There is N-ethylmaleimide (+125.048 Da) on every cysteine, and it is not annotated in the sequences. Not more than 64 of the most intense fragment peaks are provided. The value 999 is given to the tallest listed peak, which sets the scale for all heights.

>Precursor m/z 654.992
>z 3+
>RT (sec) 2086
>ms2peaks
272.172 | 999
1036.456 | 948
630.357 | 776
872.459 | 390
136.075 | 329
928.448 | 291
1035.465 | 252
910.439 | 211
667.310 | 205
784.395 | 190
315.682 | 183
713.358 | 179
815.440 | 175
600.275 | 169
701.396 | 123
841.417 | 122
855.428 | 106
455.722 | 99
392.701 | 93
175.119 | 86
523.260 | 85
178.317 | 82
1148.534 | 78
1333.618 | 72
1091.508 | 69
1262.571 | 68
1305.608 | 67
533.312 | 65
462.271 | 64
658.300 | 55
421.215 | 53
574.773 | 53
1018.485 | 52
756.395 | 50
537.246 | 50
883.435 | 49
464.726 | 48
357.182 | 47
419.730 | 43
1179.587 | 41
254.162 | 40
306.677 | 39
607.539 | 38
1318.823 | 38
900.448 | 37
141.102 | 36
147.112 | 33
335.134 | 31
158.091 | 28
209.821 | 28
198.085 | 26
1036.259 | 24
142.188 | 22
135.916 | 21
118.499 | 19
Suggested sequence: RPSSGDLAGSYGNAPATVSR, confident
Modified residues: none | Molecular formula: C81H131N27O30 | Theoretical neutral mass: 1961.9555 Da | Intensity explained: 63% | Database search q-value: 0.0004 | Taxon: Rhodotorula toruloides | Observed mass: 1961.954 Da
Peak identities:
136.075	imm. Y
158.091	y1-NH3
175.119	y1
254.162	b2
306.677	y6-H2O++
315.682	y6++
335.134	YGN internal
357.182	b7++
392.701	b8++
421.215	b9++
455.722	b10-H2O++
462.271	y4
464.726	b10++
533.312	y5
537.246	b11-H2O++
574.773	b12++
600.275	b6
630.357	y6
658.300	b14-H2O++
667.310	b14++
701.396	y7
713.358	b7
756.395	a8
784.395	b8
815.440	y8
841.417	b9
855.428	y9-NH3
872.459	y9
900.448	a10
910.439	b10-H2O
928.448	b10
1018.485	y10-NH3
1091.508	b11
1148.534	b12
1179.587	y12
1262.571	b13
1333.618	b14

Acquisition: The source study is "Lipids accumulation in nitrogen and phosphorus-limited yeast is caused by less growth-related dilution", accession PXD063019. Species in the dataset: Yarrowia lipolytica and Rhodotorula toruloides. Recorded for this sample: strain: IFO0880; material: cells; method: label-free data-dependent acquisition, Orbitrap Fusion Lumos. Protein cleavage by trypsin. The peptide ions were fragmented by HCD.